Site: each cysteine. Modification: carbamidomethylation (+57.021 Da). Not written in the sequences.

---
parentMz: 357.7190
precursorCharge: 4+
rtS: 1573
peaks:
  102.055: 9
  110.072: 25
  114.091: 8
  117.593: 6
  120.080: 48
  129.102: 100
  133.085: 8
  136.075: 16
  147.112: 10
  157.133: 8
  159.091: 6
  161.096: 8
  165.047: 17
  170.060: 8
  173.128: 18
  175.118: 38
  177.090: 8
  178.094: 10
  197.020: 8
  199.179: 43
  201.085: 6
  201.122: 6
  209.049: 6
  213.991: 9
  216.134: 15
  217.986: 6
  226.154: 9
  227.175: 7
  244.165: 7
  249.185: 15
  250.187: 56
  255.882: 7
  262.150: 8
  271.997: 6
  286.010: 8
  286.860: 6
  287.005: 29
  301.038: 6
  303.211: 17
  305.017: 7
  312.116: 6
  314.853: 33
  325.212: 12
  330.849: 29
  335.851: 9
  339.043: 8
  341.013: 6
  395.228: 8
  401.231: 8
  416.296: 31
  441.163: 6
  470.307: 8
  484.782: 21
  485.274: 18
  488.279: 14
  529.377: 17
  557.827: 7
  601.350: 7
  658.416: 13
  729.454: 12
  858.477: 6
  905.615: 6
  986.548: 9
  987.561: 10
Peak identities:
a(2): 199.179
y(1): 175.118
y(3): 416.296
y(8)-H2O^2+: 484.782
y(8)-NH3^2+: 485.274
y(4): 529.377
y(2): 303.211
y(5): 658.416
y(6): 729.454
imm. E: 102.055
y(8): 986.548
y(10)^3+: 401.231
y(10)^2+: 601.350
y(9)^2+: 557.827
b(2): 227.175
Top candidate: LISKQEAEIIKR (prob. 99%)
Modified residues: none
Mass error: -2.7 ppm
Matched intensity: 27%
Organism: Nitrospira moscoviensis
Observed mass: 1426.847 Da
Order taken from the database: Q5-E6

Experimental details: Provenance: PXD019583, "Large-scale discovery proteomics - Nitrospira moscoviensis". This sample is of Nitrospira moscoviensis origin. Deep discovery proteomics of the nitrite-oxidizing bacterium Nitrospira moscoviensis grown on nitrite in a membrane bioreactor, to confirm expression of a genome-scale metabolic model. A soluble/whole-cell protein digest was split into 8 high pH reversed-phase fractions, and a membrane protein fraction was digested with five protease schemes; each was injected in duplicate. Sample details: run type: fraction series; strain: M-1; genome: NZ_CP011801.1; material: cells; medium: NOB mineral salts medium with nitrite; setting: membrane bioreactor, steady state; extract: soluble protein fraction, high pH reversed-phase fractionated; fraction: high pH fraction 8. The proteins had been digested by trypsin. The spectra were recorded on Q Exactive.